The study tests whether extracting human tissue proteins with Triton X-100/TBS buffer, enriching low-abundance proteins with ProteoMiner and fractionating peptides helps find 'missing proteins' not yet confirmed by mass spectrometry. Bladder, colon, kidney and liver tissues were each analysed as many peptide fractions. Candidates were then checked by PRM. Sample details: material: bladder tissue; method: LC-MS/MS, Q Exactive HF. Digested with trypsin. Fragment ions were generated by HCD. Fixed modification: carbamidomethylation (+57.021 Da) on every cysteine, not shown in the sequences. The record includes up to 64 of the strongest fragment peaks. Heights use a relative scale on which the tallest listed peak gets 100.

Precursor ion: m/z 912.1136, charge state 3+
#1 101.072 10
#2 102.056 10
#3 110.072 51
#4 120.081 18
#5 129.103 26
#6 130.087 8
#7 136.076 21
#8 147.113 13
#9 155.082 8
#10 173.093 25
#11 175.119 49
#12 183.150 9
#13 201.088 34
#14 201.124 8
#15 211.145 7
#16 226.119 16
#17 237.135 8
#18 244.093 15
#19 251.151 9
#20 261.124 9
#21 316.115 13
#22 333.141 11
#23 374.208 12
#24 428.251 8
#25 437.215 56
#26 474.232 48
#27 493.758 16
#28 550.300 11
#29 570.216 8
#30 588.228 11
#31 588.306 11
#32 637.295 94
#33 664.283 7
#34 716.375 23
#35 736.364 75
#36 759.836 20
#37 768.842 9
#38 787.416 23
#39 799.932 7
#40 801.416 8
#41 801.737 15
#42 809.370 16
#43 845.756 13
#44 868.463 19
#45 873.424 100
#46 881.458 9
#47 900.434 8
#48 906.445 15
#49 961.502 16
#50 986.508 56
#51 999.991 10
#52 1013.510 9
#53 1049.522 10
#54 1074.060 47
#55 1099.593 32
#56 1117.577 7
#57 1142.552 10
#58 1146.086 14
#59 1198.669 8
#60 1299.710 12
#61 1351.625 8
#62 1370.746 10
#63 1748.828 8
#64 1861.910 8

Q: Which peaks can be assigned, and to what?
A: y1 175.119, y4 474.232, y5 637.295, y6 736.364, y7 873.424, y7++ 437.215, y8 986.508, y8++ 493.758, y9 1099.593, y9++ 550.300, y10 1198.669, y11 1299.710, y12 1370.746, y14++ 799.932, y15++ 868.463, y16++ 961.502, y18++ 1074.060, y19++ 1117.577, y20++ 1146.086, b2 201.088, b3 316.115, b6 588.228, b14++ 768.842, b16 1748.828, b17 1861.910, b18++ 999.991, b19++ 1049.522, b6-H2O 570.216, b14-H2O++ 759.836, b15-H2O++ 809.370, a2 173.093, p-NH3+++ 906.445, internal-TV 201.124, internal-PQ 226.119, internal-HV 237.135, internal-DQ 244.093, internal-IH 251.151, internal-YP 261.124, internal-PQWHD 664.283, immonium Q 101.072, immonium E 102.056, immonium H 110.072, immonium Y 136.076

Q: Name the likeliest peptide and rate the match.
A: AEDQGSPQWHDLATVIIHVYPSDR
Certainty: very high, 99%
Alternatives: none

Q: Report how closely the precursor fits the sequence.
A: The error is +1.6 ppm relative to the theoretical m/z of 912.1122.

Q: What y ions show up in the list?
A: y1, y4, y5, y6, y7, y8, y9, y10, y11, y12, y14, y15, y16, y18, y19 and y20.

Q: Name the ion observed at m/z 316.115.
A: m/z 316.115 is identified as b3, representing the first 3 residues (AED), charge 1+.